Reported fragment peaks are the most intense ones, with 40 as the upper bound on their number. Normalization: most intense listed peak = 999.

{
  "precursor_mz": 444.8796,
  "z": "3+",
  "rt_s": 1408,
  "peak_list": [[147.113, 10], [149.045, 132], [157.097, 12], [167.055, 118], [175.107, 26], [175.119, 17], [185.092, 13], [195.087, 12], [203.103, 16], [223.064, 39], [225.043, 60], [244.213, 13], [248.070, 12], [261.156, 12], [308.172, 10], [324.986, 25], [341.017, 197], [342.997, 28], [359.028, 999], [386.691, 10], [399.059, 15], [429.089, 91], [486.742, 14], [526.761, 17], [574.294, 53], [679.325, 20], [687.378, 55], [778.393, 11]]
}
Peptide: SC(+57.02)IGHVTTSENK
Chance of being right: 90%
Modifications: carbamidomethylation on C2
Formula: C53H89N17O21S
Error: +2.3 ppm
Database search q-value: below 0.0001
Protein: Protein transport protein SEC23 (EHI_175480, A0A8U0WPJ2)
Residues whose order the peaks leave open: S1-C2, G4-H5, T7-E10
Fragment assignments: 679.33 is y6, 486.74 is y9^2+, 248.07 is b2, 261.16 is y2, 778.39 is y7, 147.11 is y1

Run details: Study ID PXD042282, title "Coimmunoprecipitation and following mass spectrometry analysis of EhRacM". This sample is of Entamoeba histolytica HM-1:IMSS origin. Recorded for this sample: strain: HM-1:IMSS; material: trophozoites; genotype: HA-EhRacM overexpression; treatment: DSP crosslinking; medium: BIS medium; extract: anti-HA co-immunoprecipitation eluate. Protein digestion was performed with trypsin. MS instrument: Orbitrap Fusion Lumos.